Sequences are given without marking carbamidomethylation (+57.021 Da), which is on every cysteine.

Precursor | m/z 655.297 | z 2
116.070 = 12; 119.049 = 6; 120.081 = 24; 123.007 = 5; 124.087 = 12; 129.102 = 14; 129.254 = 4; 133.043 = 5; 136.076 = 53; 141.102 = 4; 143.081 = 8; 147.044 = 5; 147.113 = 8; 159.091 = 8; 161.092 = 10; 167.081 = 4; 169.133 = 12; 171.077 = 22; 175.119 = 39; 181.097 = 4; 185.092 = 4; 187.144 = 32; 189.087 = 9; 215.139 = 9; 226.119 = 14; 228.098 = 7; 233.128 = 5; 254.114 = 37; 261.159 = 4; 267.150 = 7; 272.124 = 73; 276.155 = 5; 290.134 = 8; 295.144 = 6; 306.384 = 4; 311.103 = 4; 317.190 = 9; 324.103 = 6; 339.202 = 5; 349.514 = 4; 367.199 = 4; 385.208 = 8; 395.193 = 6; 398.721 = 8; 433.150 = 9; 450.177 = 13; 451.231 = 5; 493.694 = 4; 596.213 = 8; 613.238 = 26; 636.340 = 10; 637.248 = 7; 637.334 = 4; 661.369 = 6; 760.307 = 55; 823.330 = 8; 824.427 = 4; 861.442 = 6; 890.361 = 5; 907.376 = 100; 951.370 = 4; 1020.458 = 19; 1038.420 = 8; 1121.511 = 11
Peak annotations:
y1 175.119
y3 450.177
y4 613.238
y5 760.307
y6 907.376
y8 1121.511
b2 189.087
b3 290.134
b8 1020.458
y3-NH3 433.150
y4-NH3 596.213
y6-NH3 890.361
b2-H2O 171.077
b3-H2O 272.124
b4-H2O 385.208
a2 161.092
internal TI-CO 187.144
internal TI 215.139
internal IF 261.159
internal FF-CO 267.150
internal FF 295.144
internal YC 324.103
immonium F 120.081
immonium C(cam) 133.043
immonium Y 136.076
Possible sequences:
1) STTIFFYCDR (0.99)
Mods: only the fixed ones
Monoisotopic mass: 1308.5809 Da
Matched intensity: 66%
Backbone bonds with an ion: 8 of 9
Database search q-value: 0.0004
Neutral mass: 1308.579 Da
Order taken from the database: S1-T2

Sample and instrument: Enzymatic digestion was performed using trypsin. Run on Q Exactive.